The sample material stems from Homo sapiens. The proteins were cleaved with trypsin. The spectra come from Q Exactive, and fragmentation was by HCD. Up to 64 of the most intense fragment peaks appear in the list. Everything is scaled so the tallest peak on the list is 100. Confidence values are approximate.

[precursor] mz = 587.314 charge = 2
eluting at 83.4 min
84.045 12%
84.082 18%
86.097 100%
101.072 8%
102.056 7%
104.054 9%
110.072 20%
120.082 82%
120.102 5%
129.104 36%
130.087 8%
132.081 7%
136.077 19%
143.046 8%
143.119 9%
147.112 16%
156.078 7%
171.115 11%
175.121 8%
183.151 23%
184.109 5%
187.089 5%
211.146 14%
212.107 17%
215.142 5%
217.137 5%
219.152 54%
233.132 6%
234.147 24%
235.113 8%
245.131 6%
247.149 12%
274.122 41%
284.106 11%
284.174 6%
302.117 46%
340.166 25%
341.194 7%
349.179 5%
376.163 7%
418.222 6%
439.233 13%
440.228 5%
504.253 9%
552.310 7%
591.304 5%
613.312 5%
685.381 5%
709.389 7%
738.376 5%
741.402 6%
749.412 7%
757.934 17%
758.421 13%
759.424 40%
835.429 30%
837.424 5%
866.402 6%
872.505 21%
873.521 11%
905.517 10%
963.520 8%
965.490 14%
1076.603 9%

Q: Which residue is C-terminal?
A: K (lysine).

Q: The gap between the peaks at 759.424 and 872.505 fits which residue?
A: Taking the difference yields 113.081, in agreement with leucine or isoleucine (L/I), residue mass 113.084.

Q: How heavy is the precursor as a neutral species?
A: In daltons, 1172.613, from (m/z − 1.00728) × 2.

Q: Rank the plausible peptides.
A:
  DWIGTFLGHK (almost certain, 99%)

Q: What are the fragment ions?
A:
imm(K-NH3) 84.082
imm(L/I) 86.097
imm(H) 110.072
imm(F) 120.082
y_1-H2O 129.104
y_1-NH3 130.087
internal-IG-CO 143.119
y_1 147.112
internal-IG 171.115
a_2 274.122
b_2-H2O 284.106
y_2 284.174
b_2 302.117
y_3 341.194
y_6-NH3 685.381
y_7-H2O 741.402
y_7 759.424
y_8 872.505

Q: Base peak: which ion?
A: The identity of the m/z 86.097 peak is imm(L/I): the immonium ion of leucine or isoleucine.